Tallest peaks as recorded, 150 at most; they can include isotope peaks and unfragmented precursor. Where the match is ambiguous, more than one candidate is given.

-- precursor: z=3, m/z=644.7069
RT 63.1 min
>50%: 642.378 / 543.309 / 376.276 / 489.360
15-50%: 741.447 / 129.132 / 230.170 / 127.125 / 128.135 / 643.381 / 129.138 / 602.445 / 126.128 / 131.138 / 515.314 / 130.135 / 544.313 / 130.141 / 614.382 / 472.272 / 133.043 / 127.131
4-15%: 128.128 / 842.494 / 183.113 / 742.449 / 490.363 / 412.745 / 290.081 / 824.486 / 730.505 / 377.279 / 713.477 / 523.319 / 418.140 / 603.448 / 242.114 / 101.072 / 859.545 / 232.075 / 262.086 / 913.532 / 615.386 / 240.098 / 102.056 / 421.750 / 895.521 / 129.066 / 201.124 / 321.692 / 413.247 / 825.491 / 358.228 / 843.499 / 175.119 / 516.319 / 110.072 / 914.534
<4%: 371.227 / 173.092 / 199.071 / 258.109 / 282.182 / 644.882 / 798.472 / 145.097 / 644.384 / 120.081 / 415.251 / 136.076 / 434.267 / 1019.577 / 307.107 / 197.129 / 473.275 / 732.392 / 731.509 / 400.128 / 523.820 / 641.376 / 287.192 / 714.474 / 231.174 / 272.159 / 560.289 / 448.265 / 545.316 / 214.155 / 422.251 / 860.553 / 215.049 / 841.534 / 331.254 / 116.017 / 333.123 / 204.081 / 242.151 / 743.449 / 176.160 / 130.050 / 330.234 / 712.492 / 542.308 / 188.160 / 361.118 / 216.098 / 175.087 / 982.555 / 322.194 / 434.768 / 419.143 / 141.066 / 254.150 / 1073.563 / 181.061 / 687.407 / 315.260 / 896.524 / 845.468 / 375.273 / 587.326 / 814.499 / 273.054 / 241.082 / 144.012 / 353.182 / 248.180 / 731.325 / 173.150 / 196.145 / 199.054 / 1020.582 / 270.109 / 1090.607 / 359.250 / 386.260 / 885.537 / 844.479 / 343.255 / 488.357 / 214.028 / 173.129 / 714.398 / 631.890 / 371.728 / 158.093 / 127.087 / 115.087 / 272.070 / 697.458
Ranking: {"[TMT6plex]-GAGGAVVTAC[Carbamidomethyl]EQLLK[TMT6plex]": 0.99}
Mods: a TMT 6/10/11-plex tag on the N-terminus, carbamidomethylation on C10 and a TMT 6/10/11-plex tag on K15; Calculated mass: 1931.0916 Da; Backbone bonds with an ion: 14 of 14; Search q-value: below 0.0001; From protein: Trimeric intracellular cation channel type B (Tmem38b, Q9DAV9); Protein positions: 152-166; Measured neutral mass: 1931.099 Da
What each peak is: b6+ 642.38, b5+ 543.31, y1+ 376.28, y2+ 489.36, b7+ 741.45, reporter 129.13, cleaved tag 230.17, reporter 127.13, reporter 128.14, b6+ isotope 643.38, reporter 129.14, y3+ 602.45, reporter 126.13, reporter 131.14, a5+ 515.31, reporter 130.14, b5+ isotope 544.31, reporter 130.14, a6+ 614.38, b4+ 472.27, immonium C(cam) 133.04, reporter 127.13, reporter 128.13, b8+ 842.49, int VT-H2O 183.11, b7+ isotope 742.45, y2+ isotope 490.36, int C[Carbamidomethyl]E 290.08, b8-H2O+ 824.49, y4+ 730.51, y1+ isotope 377.28, y4-NH3+ 713.48, int C[Carbamidomethyl]EQ 418.14, y3+ isotope 603.45, immonium Q 101.07, y5+ 859.55, int AC[Carbamidomethyl] 232.08, int C[Carbamidomethyl]E-CO 262.09, b9+ 913.53, a6+ isotope 615.39, int EQ-H2O 240.10, immonium E 102.06, b9-H2O+ 895.52, int AG 129.07, int VT 201.12, b8-H2O+ isotope 825.49, b2+ 358.23, b8+ isotope 843.50, a5+ isotope 516.32, b9+ isotope 914.53, int AVVT 371.23, int TA 173.09, int EQ 258.11, int TA-CO 145.10, b6+ 2nd isotope 644.38, b3+ 415.25, y6+ 1019.58, b4+ isotope 473.28, y4+ isotope 731.51, int C[Carbamidomethyl]EQ-H2O 400.13, b1+ 287.19, y4-NH3+ isotope 714.47, cleaved tag isotope 231.17, int VTA 272.16, b5+ 2nd isotope 545.32, int QL-CO 214.16, y5+ isotope 860.55, y5-H2O+ 841.53, int TAC[Carbamidomethyl] 333.12, int AC[Carbamidomethyl]-CO 204.08, int QL 242.15, b7+ 2nd isotope 743.45, a2+ 330.23, y4-H2O+ 712.49, int AC[Carbamidomethyl]E 361.12, int C[Carbamidomethyl]EQ isotope 419.14, int VTA-H2O 254.15, b10+ 1073.56, b9-H2O+ isotope 896.52, y8-H2O++ 587.33, a8+ 814.50, y6+ isotope 1020.58, y7+ 1090.61, y1-NH3+ 359.25, a9+ 885.54, int VT-CO 173.13, int C[Carbamidomethyl]E-H2O 272.07

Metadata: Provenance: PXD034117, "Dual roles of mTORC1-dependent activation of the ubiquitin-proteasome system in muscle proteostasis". This sample is of Mus musculus origin. Sample conditions: material: skeletal muscle. Digestion: trypsin. These spectra were measured on Q Exactive HF.